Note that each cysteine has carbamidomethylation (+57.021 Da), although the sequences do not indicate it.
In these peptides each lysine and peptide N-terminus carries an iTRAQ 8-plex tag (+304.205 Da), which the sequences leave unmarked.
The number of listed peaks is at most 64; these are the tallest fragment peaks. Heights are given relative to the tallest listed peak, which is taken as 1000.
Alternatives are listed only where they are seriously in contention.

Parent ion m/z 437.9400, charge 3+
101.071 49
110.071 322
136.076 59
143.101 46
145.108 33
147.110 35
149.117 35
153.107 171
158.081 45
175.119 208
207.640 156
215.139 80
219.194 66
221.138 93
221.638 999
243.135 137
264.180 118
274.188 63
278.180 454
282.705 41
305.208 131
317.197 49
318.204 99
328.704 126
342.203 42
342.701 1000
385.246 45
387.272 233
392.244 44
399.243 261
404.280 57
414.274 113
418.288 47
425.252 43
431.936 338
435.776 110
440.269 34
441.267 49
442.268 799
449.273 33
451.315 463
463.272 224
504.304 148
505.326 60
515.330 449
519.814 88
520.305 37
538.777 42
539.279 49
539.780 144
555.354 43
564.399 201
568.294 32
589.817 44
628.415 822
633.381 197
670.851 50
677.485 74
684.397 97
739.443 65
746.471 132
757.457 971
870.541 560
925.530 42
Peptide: HLELQLVR (confident, 99%)
Mods: only the fixed ones
Chemical formula: C52[13C]7H102N17[15N]O15
Calculated monoisotopic mass: 1310.7977 Da
Precursor error: +0.3 ppm
Intensity explained: 72%
Bonds covered: 7 of 7
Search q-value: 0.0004
Precursor neutral mass: 1310.798 Da
Peak identities:
101.071 49 "imm(Q)"
110.071 322 "imm(H)"
136.076 59 "?"
143.101 46 "?"
145.108 33 "?"
147.110 35 "?"
149.117 35 "?"
153.107 171 "?"
158.081 45 "?"
175.119 208 "y1"
207.640 156 "?"
215.139 80 "LE-CO internal"
219.194 66 "?"
221.138 93 "?"
221.638 999 "b1 2+"
243.135 137 "LE internal"
264.180 118 "?"
274.188 63 "y2"
278.180 454 "b2 2+"
282.705 41 "?"
305.208 131 "?"
317.197 49 "?"
318.204 99 "?"
328.704 126 "?"
342.203 42 "?"
342.701 1000 "b3 2+"
385.246 45 "?"
387.272 233 "y3"
392.244 44 "?"
399.243 261 "b4 2+"
404.280 57 "?"
414.274 113 "a1"
418.288 47 "?"
425.252 43 "?"
431.936 338 "precursor-H2O 3+"
435.776 110 "y7 2+"
440.269 34 "?"
441.267 49 "?"
442.268 799 "b1"
449.273 33 "?"
451.315 463 "?"
463.272 224 "b5 2+"
504.304 148 "?"
505.326 60 "?"
515.330 449 "y4"
519.814 88 "b6 2+"
520.305 37 "?"
538.777 42 "?"
539.279 49 "?"
539.780 144 "?"
555.354 43 "b2"
564.399 201 "?"
568.294 32 "?"
589.817 44 "?"
628.415 822 "y5"
633.381 197 "?"
670.851 50 "?"
677.485 74 "?"
684.397 97 "b3"
739.443 65 "y6-H2O"
746.471 132 "?"
757.457 971 "y6"
870.541 560 "y7"
925.530 42 "b5"

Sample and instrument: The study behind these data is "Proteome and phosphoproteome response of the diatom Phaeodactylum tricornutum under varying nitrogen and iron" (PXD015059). Species: Phaeodactylum tricornutum. Recorded for this sample: material: cells. Protease for the digest: trypsin. Run on LTQ Orbitrap Velos.